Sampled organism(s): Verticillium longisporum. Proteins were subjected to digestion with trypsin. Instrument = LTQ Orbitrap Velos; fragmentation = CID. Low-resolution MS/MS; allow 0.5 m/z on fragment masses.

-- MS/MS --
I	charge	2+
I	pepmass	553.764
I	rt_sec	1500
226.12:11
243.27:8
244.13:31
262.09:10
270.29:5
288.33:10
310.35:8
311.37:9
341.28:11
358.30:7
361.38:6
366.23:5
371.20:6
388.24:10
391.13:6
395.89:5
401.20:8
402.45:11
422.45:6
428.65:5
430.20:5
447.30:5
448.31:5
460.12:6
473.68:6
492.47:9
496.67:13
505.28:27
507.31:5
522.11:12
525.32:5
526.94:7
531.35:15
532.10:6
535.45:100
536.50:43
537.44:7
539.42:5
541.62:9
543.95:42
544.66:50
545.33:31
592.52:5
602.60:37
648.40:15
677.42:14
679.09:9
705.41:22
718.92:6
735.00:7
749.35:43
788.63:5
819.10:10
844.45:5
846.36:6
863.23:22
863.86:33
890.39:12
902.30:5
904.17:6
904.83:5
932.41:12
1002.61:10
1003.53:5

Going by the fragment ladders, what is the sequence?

The precursor at m/z 553.764 with charge 2+ has a neutral mass of 1105.513 Da.

y series read C-terminus first; origin at water plus a proton (19.018):
y2 288.33: +269.31 = perhaps L/I + R (order unknown)
y3 402.45: +114.12 = N
y4 531.35: +128.90 = E
y5 602.60: +71.25 = A
y6 749.35: +146.75 = F
What is left from the last y ion to MH+: 357.17 = residues not identified by this step

Beginning at a proton (1.007), read the b ions from the N-terminus:
b2 244.13: +243.12 = perhaps D + K/Q, or E + N, or G + W, or R + S (order unknown)
b3 358.30: +114.17 = N
b4 505.28: +146.98 = F
b6 705.41: +200.13 = perhaps A + E, or L/I + S, or T + V (order unknown)
b8 932.41: +227.00 = perhaps A + R, or K/Q + V, or L/I + N (order unknown)
Last b ion to whole peptide (MH+, less water): 156.10 = R

Between the cleavages of b 932.41 and y 288.33, by the precursor mass: 113.21 = L/I

The steps fix <243.12>NFAENLR, where a mass stands for residues that they leave open. L = Leu or Ile.

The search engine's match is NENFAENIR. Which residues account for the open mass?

243.12 Da is NE, whose residues add up to 243.086.
Peptide mass: 1105.515 Da (calculated).

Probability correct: 99%
Assignments:
* 226.12 = b2-H2O
* 244.13 = b2
* 270.29 = y2-H2O
* 288.33 = y2
* 341.28 = b3-NH3
* 358.30 = b3
* 402.45 = y3
* 496.67 = y8++
* 505.28 = b4
* 531.35 = y4
* 544.66 = parent-H2O++
* 602.60 = y5
* 705.41 = b6
* 749.35 = y6
* 932.41 = b8